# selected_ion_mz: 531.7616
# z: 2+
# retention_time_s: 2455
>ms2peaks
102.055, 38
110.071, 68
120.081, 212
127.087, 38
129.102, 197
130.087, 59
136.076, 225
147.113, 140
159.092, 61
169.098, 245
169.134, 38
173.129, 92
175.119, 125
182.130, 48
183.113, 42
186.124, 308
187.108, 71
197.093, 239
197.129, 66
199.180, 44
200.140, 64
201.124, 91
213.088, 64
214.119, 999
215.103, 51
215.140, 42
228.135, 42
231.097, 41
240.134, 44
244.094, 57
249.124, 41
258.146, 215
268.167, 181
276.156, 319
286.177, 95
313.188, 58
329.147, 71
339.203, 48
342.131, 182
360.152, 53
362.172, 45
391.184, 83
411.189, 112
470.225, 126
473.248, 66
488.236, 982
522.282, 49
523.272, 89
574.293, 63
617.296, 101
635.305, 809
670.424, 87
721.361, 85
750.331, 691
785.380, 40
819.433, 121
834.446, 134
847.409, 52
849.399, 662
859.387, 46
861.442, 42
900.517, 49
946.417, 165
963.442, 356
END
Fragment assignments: 147.113 [y1 +K], 276.156 [y2 +E], 391.184 [y3 +D], 488.236 [y4 +P], 635.305 [y5 +F], 750.331 [y6 +D], 849.399 [y7 +V], 963.442 [y8 +N], 214.119 [b2 +VN], 313.188 [b3 +V], 129.102 [y1-H2O], 130.087 [y1-NH3], 258.146 [y2-H2O], 470.225 [y4-H2O], 617.296 [y5-H2O], 946.417 [y8-NH3], 197.093 [b2-NH3], 411.189 [b4-NH3], 186.124 [a2], 187.108 [internal VD-CO], 213.088 [internal PD], 215.103 [internal VD], 329.147 [internal NVD], 342.131 [internal PDE], 362.172 [internal VDF], 102.055 [imm(E)], 120.081 [imm(F)]
ID: VNVDFPDEK
Probability: 99%
Other possibilities: none found
Modified residues: none
Calculated monoisotopic mass: 1061.5029 Da
Precursor error: +5.4 ppm
Explained intensity: 72%
Bond coverage: 8 of 8
Precursor neutral mass: 1061.509 Da

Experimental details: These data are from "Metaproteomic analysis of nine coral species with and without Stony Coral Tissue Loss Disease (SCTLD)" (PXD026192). The sample: organism: Diploria labyrinthiformis; material: coral nubbin (tissue with skeleton). enzyme=trypsin. Tandem mass spectra were obtained on Orbitrap Fusion Lumos.